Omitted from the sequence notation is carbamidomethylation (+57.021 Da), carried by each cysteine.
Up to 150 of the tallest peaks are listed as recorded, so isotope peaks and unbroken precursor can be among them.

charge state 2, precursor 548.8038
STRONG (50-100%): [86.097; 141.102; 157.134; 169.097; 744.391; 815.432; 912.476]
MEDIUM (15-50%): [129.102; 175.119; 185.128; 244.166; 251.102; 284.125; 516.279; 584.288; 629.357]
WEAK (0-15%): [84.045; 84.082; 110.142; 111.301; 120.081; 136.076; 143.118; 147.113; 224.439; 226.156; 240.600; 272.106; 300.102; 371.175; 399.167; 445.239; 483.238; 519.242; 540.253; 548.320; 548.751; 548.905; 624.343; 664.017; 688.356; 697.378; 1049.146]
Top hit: ALPADLASNPK (99%)
PTMs: none
Formula: C48H81N13O16
Mass error: +0.6 ppm
Cleavages seen: 8 of 10
Protein match: Uncharacterized protein (BJF96_g7801, A0A2J8BVY7)
Organism: Verticillium dahliae
Precursor neutral mass: 1095.593 Da
Order not fixed by the main ion series: A1-L2, S8-N9
Peaks accounted for: 912.48 = y9, 157.13 = a2, 86.10 = immonium L/I, 744.39 = y7, 141.10 = internal PA-CO, 815.43 = y8, 169.10 = internal PA, 284.13 = internal PAD, 244.17 = y2, 516.28 = y5, 129.10 = y1-H2O, 185.13 = b2, 629.36 = y6, 445.24 = y4, 84.08 = immonium K-NH3, 226.16 = y2-H2O, 147.11 = y1

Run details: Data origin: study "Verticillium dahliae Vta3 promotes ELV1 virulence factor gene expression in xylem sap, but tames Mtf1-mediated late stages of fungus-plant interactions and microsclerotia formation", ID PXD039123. Biological source: Verticillium dahliae JR2. The proteins underwent trypsin digestion. Data were collected on Q Exactive HF. Fragments with a clear isotope pattern were recalculated as singly charged ions.